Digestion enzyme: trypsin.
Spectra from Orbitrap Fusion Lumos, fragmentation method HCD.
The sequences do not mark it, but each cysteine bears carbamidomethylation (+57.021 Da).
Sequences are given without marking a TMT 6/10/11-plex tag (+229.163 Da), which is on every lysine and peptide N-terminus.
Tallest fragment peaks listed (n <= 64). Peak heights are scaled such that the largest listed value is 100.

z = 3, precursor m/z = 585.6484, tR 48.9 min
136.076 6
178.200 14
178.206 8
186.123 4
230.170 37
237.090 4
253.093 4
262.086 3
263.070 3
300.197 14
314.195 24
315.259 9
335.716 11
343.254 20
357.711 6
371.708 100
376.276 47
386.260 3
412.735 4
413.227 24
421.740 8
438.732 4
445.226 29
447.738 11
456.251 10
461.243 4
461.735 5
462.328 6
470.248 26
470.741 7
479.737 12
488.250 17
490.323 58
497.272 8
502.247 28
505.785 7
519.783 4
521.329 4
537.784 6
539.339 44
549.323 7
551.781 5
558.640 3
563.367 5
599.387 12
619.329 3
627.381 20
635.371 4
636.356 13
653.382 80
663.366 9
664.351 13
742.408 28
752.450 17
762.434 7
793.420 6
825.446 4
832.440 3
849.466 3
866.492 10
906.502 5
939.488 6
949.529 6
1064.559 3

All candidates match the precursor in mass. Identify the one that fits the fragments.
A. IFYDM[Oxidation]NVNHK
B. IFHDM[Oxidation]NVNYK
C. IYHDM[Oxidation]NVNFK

Answer: B (IFHDM[Oxidation]NVNYK).

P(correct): 0.99
Peaks accounted for:
y1: 376.276
y2: 539.339
y3: 653.382
y4: 752.450
y5: 866.492
b1: 343.254
b2: 490.323
b3: 627.381
b3^2: 314.195
b4: 742.408
b4^2: 371.708
b5^2: 445.226
b6^2: 502.247
b7^2: 551.781
y2-H2O: 521.329
y3-H2O: 635.371
y3-NH3: 636.356
y5-NH3: 849.466
y6-CH4SO: 949.529
y7-CH4SO: 1064.559
b5-CH4SO: 825.446
b6-CH4SO: 939.488
a1: 315.259
a2: 462.328
a3: 599.387
int(HD): 253.093
int(M[Oxidation]N): 262.086
int(DM[Oxidation]): 263.070
immonium Y: 136.076
tag ion: 230.170